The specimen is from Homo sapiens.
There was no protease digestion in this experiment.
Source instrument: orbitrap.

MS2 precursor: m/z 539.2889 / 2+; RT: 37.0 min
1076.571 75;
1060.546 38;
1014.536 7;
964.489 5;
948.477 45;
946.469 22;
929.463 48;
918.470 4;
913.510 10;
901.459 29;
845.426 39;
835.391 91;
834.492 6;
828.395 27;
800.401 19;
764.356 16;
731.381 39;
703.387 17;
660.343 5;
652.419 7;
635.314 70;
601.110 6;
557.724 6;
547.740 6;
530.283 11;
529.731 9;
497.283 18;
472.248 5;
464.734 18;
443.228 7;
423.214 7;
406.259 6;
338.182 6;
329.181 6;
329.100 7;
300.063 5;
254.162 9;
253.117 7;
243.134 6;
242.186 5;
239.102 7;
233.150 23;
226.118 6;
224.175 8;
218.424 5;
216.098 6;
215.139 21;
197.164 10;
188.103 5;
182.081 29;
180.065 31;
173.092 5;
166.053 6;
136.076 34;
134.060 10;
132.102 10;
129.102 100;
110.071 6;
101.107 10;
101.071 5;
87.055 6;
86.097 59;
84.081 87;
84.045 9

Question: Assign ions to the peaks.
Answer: 84.081 [K-NH3 immonium], 86.097 [L/I immonium], 87.055 [N immonium], 101.107 [K immonium], 132.102 [y1], 136.076 [Y immonium], 215.139 [y2-H2O], 233.150 [y2], 254.162 [b2], 329.181 [y3-H2O], 423.214 [b7 2+], 464.734 [b8-H2O 2+], 497.283 [b4], 530.283 [prec-H2O 2+], 660.343 [b5], 703.387 [a6], 731.381 [b6], 828.395 [b7-NH3], 845.426 [b7], 929.463 [b8-NH3], 946.469 [b8]

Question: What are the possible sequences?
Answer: RPKDYANTL
Reliability: confident
Other possibilities: none

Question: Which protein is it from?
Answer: DIS3-like exonuclease 2 (DIS3L2, Q8IYB7), residues 292 to 300.